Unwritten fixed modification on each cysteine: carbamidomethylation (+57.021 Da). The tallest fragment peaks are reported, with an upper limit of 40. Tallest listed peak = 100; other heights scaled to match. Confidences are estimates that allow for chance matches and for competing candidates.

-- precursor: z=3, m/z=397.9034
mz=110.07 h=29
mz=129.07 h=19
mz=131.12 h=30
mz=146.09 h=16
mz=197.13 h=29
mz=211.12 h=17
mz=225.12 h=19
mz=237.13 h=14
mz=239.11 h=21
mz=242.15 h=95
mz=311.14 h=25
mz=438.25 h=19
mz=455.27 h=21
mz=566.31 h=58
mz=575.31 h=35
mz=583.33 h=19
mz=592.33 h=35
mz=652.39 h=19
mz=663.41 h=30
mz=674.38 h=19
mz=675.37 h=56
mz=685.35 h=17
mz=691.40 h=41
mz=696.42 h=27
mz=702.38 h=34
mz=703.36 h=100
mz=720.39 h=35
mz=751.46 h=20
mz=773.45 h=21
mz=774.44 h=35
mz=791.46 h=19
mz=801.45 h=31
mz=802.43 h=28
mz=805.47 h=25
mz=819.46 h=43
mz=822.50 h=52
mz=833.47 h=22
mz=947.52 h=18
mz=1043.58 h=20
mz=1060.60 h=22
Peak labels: 652.39 -> y5 | 751.46 -> y6 +V | 822.50 -> y7 +A | 242.15 -> b2 +IQ | 696.42 -> b6 | 833.47 -> b7 +H | 1060.60 -> b9 +VQ | 805.47 -> y7-17 | 225.12 -> b2-17 | 1043.58 -> b9-17 | 455.27 -> int. QAVR | 110.07 -> immonium H
What it could be:
- IQQAVRHVQL, very high
PTMs: none; Formula: C52H90N18O14; Theoretical neutral mass: 1190.6884 Da; Precursor error: -0.0 ppm; Intensity explained: 30%; Cleavages seen: 7 of 9; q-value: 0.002; Measured neutral mass: 1190.688 Da

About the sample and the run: The sample was prepared from Caenorhabditis elegans. Meiotic nuclei isolated from young adults; anti-HA immunoprecipitation of SYP-4::HA, SDS-PAGE, in-gel trypsin or chymotrypsin digestion; nanoLC C18 (HSS T3) coupled to Orbitrap Fusion Lumos, positive mode, data-dependent MS/MS; Mascot search with phospho (STY). The sample: strain: syp-4::ha(ie29); gfp::cosa-1(meIs8); genotype: HA-tagged SYP-4, GFP-tagged COSA-1; material: meiotic nuclei from germline; time: young adult (48 hours after L1); medium: peptone-enriched nematode growth medium with E. coli OP50; treatment: bait: anti-HA antibody (SYP-4::HA); extract: anti-HA immunoprecipitation, in-gel digestion. Protein cleavage by chymotrypsin.